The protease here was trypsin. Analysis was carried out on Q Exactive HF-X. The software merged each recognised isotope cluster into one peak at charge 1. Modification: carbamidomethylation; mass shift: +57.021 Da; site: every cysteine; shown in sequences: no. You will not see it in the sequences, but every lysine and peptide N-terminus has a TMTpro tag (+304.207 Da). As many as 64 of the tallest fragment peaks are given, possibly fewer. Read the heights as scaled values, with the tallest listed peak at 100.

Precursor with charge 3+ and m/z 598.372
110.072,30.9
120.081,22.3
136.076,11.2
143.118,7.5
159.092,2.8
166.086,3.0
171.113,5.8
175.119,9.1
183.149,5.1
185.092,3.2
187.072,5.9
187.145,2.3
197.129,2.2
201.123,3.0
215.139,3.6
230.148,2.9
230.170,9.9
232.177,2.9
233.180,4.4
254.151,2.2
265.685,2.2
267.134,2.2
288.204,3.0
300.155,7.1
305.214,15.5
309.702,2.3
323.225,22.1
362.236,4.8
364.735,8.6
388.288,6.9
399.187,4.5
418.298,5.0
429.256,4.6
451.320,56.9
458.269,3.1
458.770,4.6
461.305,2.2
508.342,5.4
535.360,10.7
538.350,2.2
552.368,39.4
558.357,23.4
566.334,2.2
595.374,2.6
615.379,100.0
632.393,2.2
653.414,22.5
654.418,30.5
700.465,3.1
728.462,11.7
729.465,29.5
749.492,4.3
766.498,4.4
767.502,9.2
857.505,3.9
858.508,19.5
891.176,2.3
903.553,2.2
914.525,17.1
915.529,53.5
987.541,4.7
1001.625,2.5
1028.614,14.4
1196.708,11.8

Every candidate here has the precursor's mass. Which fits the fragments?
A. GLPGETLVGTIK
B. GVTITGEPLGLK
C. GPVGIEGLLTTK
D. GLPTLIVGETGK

C
Matched b and y ions by option: 2 for A, 3 for B, 10 for C and 3 for D.

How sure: 99%
Fragment ions: y1 at 451.320, y2 at 552.368, y3 at 653.414, y4 at 766.498, b1 at 362.236, b3 at 558.357, b4 at 615.379, b5 at 728.462, b6 at 857.505, b7 at 914.525, a5 at 700.465, internal PVG at 254.151, internal GIE at 300.155, whole tag at 305.214